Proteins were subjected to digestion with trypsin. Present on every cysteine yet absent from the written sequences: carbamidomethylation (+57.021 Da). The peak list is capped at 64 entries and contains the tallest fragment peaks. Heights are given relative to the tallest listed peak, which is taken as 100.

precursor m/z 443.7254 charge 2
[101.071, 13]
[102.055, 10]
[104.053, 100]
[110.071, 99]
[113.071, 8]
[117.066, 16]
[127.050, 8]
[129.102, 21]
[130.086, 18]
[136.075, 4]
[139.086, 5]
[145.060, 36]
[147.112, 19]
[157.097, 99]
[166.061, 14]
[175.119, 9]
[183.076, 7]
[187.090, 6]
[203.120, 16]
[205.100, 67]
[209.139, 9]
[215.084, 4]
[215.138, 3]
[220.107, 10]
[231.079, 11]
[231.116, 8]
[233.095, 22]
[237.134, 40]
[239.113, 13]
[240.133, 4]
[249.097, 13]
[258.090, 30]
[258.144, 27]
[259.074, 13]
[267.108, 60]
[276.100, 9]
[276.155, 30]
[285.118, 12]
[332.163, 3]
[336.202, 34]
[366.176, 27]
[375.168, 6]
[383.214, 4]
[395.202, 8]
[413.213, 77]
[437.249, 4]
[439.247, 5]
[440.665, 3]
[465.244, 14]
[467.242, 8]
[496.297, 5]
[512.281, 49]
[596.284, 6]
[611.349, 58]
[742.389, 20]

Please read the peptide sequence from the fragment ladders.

The precursor at m/z 443.7254 with charge 2+ has a neutral mass of 885.436 Da.

Take water plus a proton (19.018) as the start and read the y series from the C-terminus:
y1 147.112: +128.094 = K
y2 276.155: +129.043 = E
y3 413.213: +137.058 = H
y4 512.281: +99.068 = V
y5 611.349: +99.068 = V
y6 742.389: +131.040 = M
Last y ion to MH+: 144.05 = a gap that could be G + S

b-ion ladder, read starting at the N-terminus, from a single proton (1.007):
b ion 145.060: +144.053 = a gap that could be G + S
b ion 276.100: +131.040 = M
b ion 375.168: +99.068 = V

That gives [144.053 Da]MVVHEK; these steps do not settle the rest.

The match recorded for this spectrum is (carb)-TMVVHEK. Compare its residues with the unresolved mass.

144.053: (carb)-T, 144.053 by calculation
Peptide mass: 885.438 Da (calculated).

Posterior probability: 0.85
Peaks accounted for:
- immonium M, 104.05
- immonium H, 110.07
- y3, 413.21
- int HE, 267.11
- y5, 611.35
- y4, 512.28
- int VH, 237.13
- b1, 145.06
- int VVH, 336.20
- y2, 276.16
- b2-H2O, 258.09
- int VHE, 366.18
- y2-H2O, 258.14
- y1-H2O, 129.10
- y6, 742.39
- y1, 147.11
- y1-NH3, 130.09
- a1, 117.07
- int MV-CO, 203.12
- int VVHE, 465.24
- int HE-CO, 239.11
- int HE-H2O, 249.10
- immonium E, 102.06
- int VH-CO, 209.14
- b2, 276.10
- int MV, 231.12
- y3-H2O, 395.20
- int MVVH, 467.24
- b3, 375.17